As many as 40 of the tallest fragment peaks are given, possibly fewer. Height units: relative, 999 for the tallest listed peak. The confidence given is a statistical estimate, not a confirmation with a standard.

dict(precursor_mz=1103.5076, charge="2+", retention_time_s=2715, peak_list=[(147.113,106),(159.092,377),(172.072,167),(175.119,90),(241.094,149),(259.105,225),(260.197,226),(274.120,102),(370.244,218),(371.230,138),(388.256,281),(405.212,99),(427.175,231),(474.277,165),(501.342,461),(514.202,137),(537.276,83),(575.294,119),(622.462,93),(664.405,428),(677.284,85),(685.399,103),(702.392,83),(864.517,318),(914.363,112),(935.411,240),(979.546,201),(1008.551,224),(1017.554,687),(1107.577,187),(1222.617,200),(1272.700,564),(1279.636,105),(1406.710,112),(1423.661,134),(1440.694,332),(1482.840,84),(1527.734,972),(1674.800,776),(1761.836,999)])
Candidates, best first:
1. NGSWSFSW(+31.99)DQDSLYLQLK: probable, 90%
Monoisotopic mass: 2205.0015 Da | Precursor mass error: -0.4 ppm | Explained intensity: 67% | Bonds covered: 13 of 17 | Stretches of unproven order: N1-G2, W8-Q10, S12-L13
Interpreted peaks: 147.113 y(1), 159.092 imm(W), 172.072 b(2), 241.094 b(3)-H2O, 259.105 b(3), 260.197 y(2), 274.120 int SW, 370.244 y(3)-H2O, 371.230 y(3)-NH3, 388.256 y(3), 405.212 int YLQ, 427.175 b(4)-H2O, 501.342 y(4), 514.202 b(5)-H2O, 664.405 y(5), 864.517 y(7), 979.546 y(8), 1440.694 y(11), 1527.734 y(12), 1674.800 y(13), 1761.836 y(14)

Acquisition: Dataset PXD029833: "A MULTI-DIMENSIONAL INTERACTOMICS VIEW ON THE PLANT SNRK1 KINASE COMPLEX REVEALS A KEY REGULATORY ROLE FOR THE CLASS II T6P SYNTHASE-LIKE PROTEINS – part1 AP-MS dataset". The specimen is from Arabidopsis thaliana. GSrhino tag affinity purification on IgG magnetic beads from total protein extracts (some with DSP cross-linking or digitonin, or TAP), on-bead or in-solution Trypsin/Lys-C digestion, label-free LC-MS/MS on LTQ Orbitrap Velos or Q Exactive. Peptides were produced with trypsin as the protease.